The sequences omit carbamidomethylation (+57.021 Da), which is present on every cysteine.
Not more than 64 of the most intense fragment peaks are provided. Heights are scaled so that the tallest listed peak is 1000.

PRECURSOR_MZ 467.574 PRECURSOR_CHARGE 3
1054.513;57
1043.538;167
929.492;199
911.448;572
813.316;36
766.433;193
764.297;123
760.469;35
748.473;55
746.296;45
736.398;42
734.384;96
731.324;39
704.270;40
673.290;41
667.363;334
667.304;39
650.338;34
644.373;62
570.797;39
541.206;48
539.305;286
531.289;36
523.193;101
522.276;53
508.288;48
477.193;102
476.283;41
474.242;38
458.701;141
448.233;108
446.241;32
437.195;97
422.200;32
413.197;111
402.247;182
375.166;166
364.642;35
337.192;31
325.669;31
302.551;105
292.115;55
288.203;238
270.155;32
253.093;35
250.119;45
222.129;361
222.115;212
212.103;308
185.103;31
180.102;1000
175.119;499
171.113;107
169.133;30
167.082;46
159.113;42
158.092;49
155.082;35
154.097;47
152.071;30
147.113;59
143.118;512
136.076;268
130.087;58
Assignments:
* 175.119 = y1 +R
* 288.203 = y2 +L
* 402.247 = y4 +GG
* 539.305 = y5 +H
* 270.155 = y5++
* 667.363 = y6 +Q
* 766.433 = y7 +V
* 929.492 = y8 +Y
* 1043.538 = y9 +N
* 522.276 = y9++
* 570.797 = y10++ +P
* 158.092 = y1-NH3
* 650.338 = y6-NH3
* 325.669 = y6-NH3++
* 446.241 = precursor-CH4SO+++
* 375.166 = int PNY
* 136.076 = imm Y
Call: IM(+15.99)PNYVQHGGLR - 99%
Modifications: oxidation on M2; Chemical formula: C61H97N19O17S; Intensity explained: 34%; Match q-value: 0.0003; Protein match: Peptidyl-prolyl cis-trans isomerase B (KK1_001861, A0A151SLL2); Location: 166-177; Species: Cajanus cajan; Observed mass: 1399.700 Da; Order taken from the database: I1-M2

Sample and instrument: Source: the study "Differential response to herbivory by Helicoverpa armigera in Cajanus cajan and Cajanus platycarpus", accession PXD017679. Origin (species): Cajanus cajan. Sample conditions: material: leaf. Enzyme: trypsin. MS instrument: Q Exactive HF.